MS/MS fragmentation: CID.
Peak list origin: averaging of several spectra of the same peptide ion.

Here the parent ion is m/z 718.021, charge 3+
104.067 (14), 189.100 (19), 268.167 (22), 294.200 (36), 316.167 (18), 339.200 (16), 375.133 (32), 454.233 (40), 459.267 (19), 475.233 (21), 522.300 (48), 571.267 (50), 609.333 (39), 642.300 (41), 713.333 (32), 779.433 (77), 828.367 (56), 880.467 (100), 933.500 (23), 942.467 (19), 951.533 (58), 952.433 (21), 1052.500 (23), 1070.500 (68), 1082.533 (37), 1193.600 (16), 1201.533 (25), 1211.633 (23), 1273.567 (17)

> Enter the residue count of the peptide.
Length: 21 residues.

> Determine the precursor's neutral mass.
2151.041 Da, i.e. (m/z − 1.00728) × 3.

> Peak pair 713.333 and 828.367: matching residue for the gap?
The distance between the peaks is 115.034, which fits the residue mass of aspartate (D), 115.027.

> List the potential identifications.
TSADPVAADLEMATGLSDIFK
Probability: 0.99

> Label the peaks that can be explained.
880.47 y8, 779.43 y7, 1070.50 b11, 951.53 y9, 828.37 b9, 571.27 b6, 522.30 y4, 642.30 b7, 454.23 int. PVAAD, 609.33 y5, 1082.53 y10, 713.33 b8, 1201.53 b12, 1211.63 y11, 933.50 y9-H2O, 1052.50 b11-H2O, 268.17 int. PVA, 339.20 int. PVAA, 1193.60 y11-H2O

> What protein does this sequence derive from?
Coiled-coil domain-containing protein 127 (Ccdc127, Q6PEB9), residues 194 to 214.

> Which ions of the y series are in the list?
y4, y5, y7, y8, y9, y10 and y11.